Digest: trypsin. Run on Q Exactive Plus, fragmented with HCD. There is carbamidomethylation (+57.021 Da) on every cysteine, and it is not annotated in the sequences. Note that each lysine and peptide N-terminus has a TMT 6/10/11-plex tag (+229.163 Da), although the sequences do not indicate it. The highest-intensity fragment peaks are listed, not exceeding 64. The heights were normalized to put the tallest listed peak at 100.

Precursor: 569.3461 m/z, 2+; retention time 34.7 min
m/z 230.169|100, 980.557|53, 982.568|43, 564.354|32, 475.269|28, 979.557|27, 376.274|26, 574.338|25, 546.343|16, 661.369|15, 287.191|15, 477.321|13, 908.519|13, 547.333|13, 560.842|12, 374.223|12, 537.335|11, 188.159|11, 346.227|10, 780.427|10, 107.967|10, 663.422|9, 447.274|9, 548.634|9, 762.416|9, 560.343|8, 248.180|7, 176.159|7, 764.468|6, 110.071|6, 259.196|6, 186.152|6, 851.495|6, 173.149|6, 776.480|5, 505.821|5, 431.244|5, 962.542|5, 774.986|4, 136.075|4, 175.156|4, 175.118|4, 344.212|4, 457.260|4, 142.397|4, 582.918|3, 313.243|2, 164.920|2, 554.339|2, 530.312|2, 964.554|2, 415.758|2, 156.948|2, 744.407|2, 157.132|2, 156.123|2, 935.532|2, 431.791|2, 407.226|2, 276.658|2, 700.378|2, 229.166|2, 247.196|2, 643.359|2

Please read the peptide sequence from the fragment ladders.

Precursor at m/z 569.3461 and 2+, hence neutral mass 1136.678 Da.

We read the y series from the C-terminus, starting from water plus a proton (19.018):
y1 376.274: +357.256 = K(+229.16)
y2 477.321: +101.047 = T
y3 564.354: +87.033 = S
y4 663.422: +99.068 = V
y5 764.468: +101.046 = T
y6 851.495: +87.027 = S
Last y -> MH+ (whole peptide): 286.19 = G with the terminal +229.16

b series, N-terminal end first, starting from the mass of a proton (1.007):
b1 287.191: +286.184 = G with the terminal +229.16
b2 374.223: +87.032 = S
b3 475.269: +101.046 = T
b4 574.338: +99.069 = V
b5 661.369: +87.031 = S
b6 762.416: +101.047 = T
Beyond the last b ion, up to the whole peptide (MH+, less water): 357.26 = K(+229.16)

matched_peptide = GSTVSTK; calculated_mass = 1136.681 Da.

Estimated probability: 99%
Explained peaks: y1 = 376.274 | y2 = 477.321 | y3 = 564.354 | y4 = 663.422 | y5 = 764.468 | y6 = 851.495 | b1 = 287.191 | b2 = 374.223 | b3 = 475.269 | b4 = 574.338 | b5 = 661.369 | b6 = 762.416 | y3-H2O = 546.343 | b3-H2O = 457.260 | b5-H2O = 643.359 | b6-H2O = 744.407 | a1 = 259.196 | a2 = 346.227 | a3 = 447.274 | prec-H2O++ = 560.343 | tag ion = 230.169